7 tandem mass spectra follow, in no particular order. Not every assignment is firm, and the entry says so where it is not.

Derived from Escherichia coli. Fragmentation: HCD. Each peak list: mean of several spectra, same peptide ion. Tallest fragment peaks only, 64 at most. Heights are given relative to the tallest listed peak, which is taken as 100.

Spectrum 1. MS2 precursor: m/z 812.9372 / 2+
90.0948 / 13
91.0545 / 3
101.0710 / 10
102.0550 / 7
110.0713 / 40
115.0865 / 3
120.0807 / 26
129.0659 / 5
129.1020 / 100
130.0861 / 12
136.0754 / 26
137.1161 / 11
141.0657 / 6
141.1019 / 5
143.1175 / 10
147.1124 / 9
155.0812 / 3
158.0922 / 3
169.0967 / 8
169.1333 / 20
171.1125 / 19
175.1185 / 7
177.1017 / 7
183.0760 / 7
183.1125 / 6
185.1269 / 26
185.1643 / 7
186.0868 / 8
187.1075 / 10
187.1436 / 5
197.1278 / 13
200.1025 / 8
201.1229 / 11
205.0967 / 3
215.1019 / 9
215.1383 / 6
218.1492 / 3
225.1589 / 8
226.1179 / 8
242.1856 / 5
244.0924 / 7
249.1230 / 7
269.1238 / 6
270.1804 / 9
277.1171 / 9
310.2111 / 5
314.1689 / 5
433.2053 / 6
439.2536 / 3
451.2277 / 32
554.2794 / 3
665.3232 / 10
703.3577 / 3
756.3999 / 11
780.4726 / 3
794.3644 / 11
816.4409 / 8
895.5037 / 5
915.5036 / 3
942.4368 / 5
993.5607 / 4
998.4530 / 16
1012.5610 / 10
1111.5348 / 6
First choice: FEEAK[+8.0142]PVLEDQLAK 0.90
Elemental formula: C67[13C]6H117N15[15N]2O24
Theoretical neutral mass: 1623.8599 Da
Bond coverage: 7 of 13
Annotated peaks: 147.1124 -> y1 +K; 218.1492 -> y2 +A; 703.3577 -> y6; 816.4409 -> y7 +L; 915.5036 -> y8 +V; 1012.5610 -> y9 +P; 277.1171 -> b2 +FE; 129.1020 -> y1-H2O; 130.0861 -> y1-NH3; 201.1229 -> y2-NH3; 249.1230 -> a2; 101.0710 -> imm. Q; 102.0550 -> imm. E; 120.0807 -> imm. F

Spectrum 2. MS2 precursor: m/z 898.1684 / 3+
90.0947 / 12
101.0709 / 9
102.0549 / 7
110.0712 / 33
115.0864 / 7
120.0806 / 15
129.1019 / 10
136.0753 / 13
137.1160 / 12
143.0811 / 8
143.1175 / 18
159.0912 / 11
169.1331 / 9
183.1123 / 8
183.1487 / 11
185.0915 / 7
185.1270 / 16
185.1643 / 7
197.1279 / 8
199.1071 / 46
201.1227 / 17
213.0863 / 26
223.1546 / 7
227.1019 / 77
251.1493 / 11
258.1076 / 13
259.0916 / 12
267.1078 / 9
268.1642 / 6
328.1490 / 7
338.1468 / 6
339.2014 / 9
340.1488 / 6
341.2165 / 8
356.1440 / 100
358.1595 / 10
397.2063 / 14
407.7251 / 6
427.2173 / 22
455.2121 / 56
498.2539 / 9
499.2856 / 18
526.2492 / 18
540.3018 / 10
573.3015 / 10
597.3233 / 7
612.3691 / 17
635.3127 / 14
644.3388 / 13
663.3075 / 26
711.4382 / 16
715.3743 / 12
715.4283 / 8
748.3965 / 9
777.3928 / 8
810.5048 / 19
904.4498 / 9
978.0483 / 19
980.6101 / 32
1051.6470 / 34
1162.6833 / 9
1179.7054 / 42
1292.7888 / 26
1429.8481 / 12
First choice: GLPEEVIPDLAEHLQAGIVVLGTVGR[+10.0083] 0.99
Elemental formula: C114[13C]6H200N28[15N]4O37
Theoretical neutral mass: 2691.4835 Da
Bond coverage: 15 of 25
Annotated peaks: 185.1270 -> y1 +R[+10.0083]; 341.2165 -> y3 +VG; 499.2856 -> y5 +GT; 612.3691 -> y6 +L; 711.4382 -> y7 +V; 810.5048 -> y8 +V; 980.6101 -> y10 +GI; 1051.6470 -> y11 +A; 1179.7054 -> y12 +Q; 1292.7888 -> y13 +L; 1429.8481 -> y14 +H; 715.4283 -> y14²⁺; 978.0483 -> y19²⁺; 268.1642 -> b3 +GLP; 397.2063 -> b4 +E; 526.2492 -> b5 +E; 1162.6833 -> y12-NH3; 748.3965 -> b14-H2O²⁺; 143.1175 -> a2; 498.2539 -> a5; 338.1468 -> internal AEH; 340.1488 -> internal EEV-H2O; 356.1440 -> internal PEE; 358.1595 -> internal EEV; 455.2121 -> internal PEEV; 663.3075 -> internal PDLAEH; 101.0709 -> imm. Q; 102.0549 -> imm. E; 110.0712 -> imm. H

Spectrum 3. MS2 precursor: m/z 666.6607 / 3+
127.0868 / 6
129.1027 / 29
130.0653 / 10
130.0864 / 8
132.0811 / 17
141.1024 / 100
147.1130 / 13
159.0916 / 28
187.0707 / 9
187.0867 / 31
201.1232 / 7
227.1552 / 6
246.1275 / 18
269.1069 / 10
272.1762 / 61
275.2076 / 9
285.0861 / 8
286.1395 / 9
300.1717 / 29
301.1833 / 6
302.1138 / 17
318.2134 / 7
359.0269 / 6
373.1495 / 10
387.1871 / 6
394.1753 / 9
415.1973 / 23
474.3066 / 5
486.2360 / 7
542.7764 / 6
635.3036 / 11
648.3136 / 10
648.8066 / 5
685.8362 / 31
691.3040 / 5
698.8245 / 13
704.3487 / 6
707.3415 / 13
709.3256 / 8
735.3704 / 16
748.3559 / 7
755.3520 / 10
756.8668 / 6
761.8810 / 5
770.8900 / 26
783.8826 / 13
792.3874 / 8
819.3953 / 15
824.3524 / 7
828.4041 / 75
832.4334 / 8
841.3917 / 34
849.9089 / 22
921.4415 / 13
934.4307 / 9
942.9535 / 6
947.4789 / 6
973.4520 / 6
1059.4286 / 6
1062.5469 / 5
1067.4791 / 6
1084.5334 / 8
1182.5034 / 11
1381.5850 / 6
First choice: [+43.0058]-LWDAVTGQHDKDDQAKK 0.90; or LWDAVTGQHDK[+43.0058]DDQAKK 0.10
Positional isomers that this scan does not fully resolve.
Elemental formula: C85H132N26O30
Theoretical neutral mass: 1996.9603 Da
Bond coverage: 12 of 16
Annotated peaks, taking the likeliest candidate: 147.1130 -> y1 +K; 275.2076 -> y2 +K; 474.3066 -> y4 +QA; 704.3487 -> y6 +DD; 947.4789 -> y8 +DK; 1084.5334 -> y9 +H; 542.7764 -> y9²⁺; 635.3036 -> y11²⁺ +GQ; 685.8362 -> y12²⁺ +T; 735.3704 -> y13²⁺ +V; 770.8900 -> y14²⁺ +A; 828.4041 -> y15²⁺ +D; 921.4415 -> y16²⁺ +W; 130.0864 -> y1-NH3; 761.8810 -> y14-H2O²⁺; 819.3953 -> y15-H2O²⁺; 129.1027 -> a1; 286.1395 -> internal DAV; 373.1495 -> internal WDA; 387.1871 -> internal DAVT; 159.0916 -> imm. W

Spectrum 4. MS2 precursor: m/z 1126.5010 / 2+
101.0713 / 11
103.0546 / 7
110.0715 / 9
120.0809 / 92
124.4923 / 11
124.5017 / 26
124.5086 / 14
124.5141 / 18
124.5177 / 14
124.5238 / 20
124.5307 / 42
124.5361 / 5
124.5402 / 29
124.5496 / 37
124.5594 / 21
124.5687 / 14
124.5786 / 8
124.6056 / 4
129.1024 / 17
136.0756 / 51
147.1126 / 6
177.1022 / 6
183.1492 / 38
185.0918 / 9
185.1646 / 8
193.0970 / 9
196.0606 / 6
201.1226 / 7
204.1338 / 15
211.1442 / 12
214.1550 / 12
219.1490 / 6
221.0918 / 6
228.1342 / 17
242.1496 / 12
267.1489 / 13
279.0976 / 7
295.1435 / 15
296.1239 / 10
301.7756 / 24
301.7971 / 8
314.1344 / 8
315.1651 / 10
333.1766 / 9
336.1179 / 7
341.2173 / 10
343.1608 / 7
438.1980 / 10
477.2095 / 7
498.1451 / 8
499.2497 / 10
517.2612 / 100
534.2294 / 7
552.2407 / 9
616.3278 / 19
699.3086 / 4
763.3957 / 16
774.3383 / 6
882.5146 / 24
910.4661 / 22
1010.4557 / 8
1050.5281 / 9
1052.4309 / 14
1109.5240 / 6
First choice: EPAGTGGFGY[+79.9663]DPIFFVPSEGK 0.80; or EPAGT[+79.9663]GGFGYDPIFFVPSEGK 0.10
Positional isomers that this scan does not fully resolve.
Annotated peaks, taking the likeliest candidate: 147.1126 -> y1 +K; 204.1338 -> y2 +G; 333.1766 -> y3 +E; 517.2612 -> y5 +PS; 616.3278 -> y6 +V; 763.3957 -> y7 +F; 910.4661 -> y8 +F; 774.3383 -> b9; 129.1024 -> y1-H2O; 315.1651 -> y3-H2O; 499.2497 -> y5-H2O; 438.1980 -> b5-H2O; 552.2407 -> b7-H2O; 699.3086 -> b8-H2O; 296.1239 -> internal PSE-H2O; 314.1344 -> internal PSE; 120.0809 -> imm. F; 136.0756 -> imm. Y

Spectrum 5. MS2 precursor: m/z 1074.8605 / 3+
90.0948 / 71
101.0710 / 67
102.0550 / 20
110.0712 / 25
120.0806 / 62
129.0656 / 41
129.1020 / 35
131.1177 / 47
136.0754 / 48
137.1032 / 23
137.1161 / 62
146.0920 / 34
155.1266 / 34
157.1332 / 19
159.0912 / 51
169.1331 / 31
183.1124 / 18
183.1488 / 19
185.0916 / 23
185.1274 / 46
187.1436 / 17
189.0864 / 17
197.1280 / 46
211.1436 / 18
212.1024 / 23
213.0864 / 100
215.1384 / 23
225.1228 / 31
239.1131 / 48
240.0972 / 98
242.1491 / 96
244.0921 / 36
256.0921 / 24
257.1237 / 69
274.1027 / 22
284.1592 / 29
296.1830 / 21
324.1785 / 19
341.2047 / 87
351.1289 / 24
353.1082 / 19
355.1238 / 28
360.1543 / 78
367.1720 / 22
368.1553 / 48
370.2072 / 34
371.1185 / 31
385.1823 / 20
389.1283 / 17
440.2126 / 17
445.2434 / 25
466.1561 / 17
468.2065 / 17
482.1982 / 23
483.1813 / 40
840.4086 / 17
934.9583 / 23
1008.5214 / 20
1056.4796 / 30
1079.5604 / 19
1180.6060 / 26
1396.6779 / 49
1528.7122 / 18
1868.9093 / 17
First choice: IQQQQDIDNGTLPDFISETASIR[+10.0083]DADWK[+8.0142] 0.90
Elemental formula: C126[13C]12H214N32[15N]6O50
Theoretical neutral mass: 3221.5596 Da
Bond coverage: 9 of 27
Annotated peaks: 155.1266 -> y1 +K[+8.0142]; 341.2047 -> y2 +W; 1008.5214 -> y8; 1079.5604 -> y9 +A; 1180.6060 -> y10 +T; 1396.6779 -> y12 +SE; 1868.9093 -> y16; 934.9583 -> y16²⁺; 242.1491 -> b2 +IQ; 370.2072 -> b3 +Q; 137.1161 -> y1-H2O; 324.1785 -> y2-NH3; 225.1228 -> b2-NH3; 360.1543 -> internal PDF; 385.1823 -> internal QQQ; 468.2065 -> internal R[+10.0083]DAD; 101.0710 -> imm. Q; 102.0550 -> imm. E; 120.0806 -> imm. F; 159.0912 -> imm. W

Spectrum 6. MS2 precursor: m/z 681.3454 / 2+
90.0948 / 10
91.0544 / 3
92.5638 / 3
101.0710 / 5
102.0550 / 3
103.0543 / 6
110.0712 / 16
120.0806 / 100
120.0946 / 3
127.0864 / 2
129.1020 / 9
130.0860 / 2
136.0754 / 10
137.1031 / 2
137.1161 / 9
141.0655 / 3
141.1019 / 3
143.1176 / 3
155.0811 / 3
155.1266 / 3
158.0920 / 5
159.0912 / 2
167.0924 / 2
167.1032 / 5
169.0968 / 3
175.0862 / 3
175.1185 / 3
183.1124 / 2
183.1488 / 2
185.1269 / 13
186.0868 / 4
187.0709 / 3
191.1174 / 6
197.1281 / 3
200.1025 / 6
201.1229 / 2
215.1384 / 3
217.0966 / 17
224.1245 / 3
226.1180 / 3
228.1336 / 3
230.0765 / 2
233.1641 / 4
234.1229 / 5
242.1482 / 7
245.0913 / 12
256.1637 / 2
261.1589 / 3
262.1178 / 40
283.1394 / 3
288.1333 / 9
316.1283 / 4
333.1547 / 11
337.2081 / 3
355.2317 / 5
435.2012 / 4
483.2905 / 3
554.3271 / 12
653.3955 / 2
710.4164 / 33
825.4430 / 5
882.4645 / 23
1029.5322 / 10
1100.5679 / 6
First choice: FNAFGDGVAQLGR[+10.0083] 0.99
Elemental formula: C54[13C]6H90N14[15N]4O18
Theoretical neutral mass: 1360.6763 Da
Bond coverage: 11 of 12
Annotated peaks: 185.1269 -> y1 +R[+10.0083]; 242.1482 -> y2 +G; 355.2317 -> y3 +L; 483.2905 -> y4 +Q; 554.3271 -> y5 +A; 653.3955 -> y6 +V; 710.4164 -> y7 +G; 825.4430 -> y8 +D; 882.4645 -> y9 +G; 1029.5322 -> y10 +F; 1100.5679 -> y11 +A; 262.1178 -> b2 +FN; 333.1547 -> b3 +A; 245.0913 -> b2-NH3; 316.1283 -> b3-NH3; 234.1229 -> a2; 158.0920 -> internal NA-CO; 186.0868 -> internal NA; 200.1025 -> internal AQ; 228.1336 -> internal GVA; 230.0765 -> internal GDG; 101.0710 -> imm. Q; 120.0806 -> imm. F

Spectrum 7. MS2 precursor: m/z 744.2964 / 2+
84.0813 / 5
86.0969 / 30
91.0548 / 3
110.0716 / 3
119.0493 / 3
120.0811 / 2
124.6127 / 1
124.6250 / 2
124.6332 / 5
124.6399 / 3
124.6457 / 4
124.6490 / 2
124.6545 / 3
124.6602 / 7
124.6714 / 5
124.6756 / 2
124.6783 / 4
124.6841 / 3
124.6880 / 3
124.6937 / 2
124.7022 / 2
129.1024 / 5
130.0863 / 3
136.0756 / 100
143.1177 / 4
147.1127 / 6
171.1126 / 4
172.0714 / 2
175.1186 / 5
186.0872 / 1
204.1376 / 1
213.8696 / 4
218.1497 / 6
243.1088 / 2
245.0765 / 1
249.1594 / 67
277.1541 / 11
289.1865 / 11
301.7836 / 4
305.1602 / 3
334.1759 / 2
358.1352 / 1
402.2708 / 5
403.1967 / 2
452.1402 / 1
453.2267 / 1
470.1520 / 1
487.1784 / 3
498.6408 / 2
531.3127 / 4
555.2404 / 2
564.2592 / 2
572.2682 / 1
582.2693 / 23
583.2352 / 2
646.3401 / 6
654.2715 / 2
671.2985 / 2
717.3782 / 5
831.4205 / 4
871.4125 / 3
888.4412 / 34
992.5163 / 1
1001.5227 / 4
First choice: Y[+79.9663]Y[+79.9663]LGNADEIAAK 0.99
Elemental formula: C60H92N14O26P2
Theoretical neutral mass: 1486.5782 Da
Bond coverage: 10 of 11
Annotated peaks: 147.1127 -> y1 +K; 218.1497 -> y2 +A; 289.1865 -> y3 +A; 402.2708 -> y4 +I; 531.3127 -> y5 +E; 646.3401 -> y6 +D; 717.3782 -> y7 +A; 831.4205 -> y8 +N; 888.4412 -> y9 +G; 1001.5227 -> y10 +L; 129.1024 -> y1-H2O; 130.0863 -> y1-NH3; 871.4125 -> y9-NH3; 143.1177 -> internal LG-CO; 171.1126 -> internal LG; 172.0714 -> internal GN; 186.0872 -> internal NA; 243.1088 -> internal GNA; 245.0765 -> internal DE; 358.1352 -> internal GNAD; 84.0813 -> imm. K-NH3; 86.0969 -> imm. L/I; 136.0756 -> imm. Y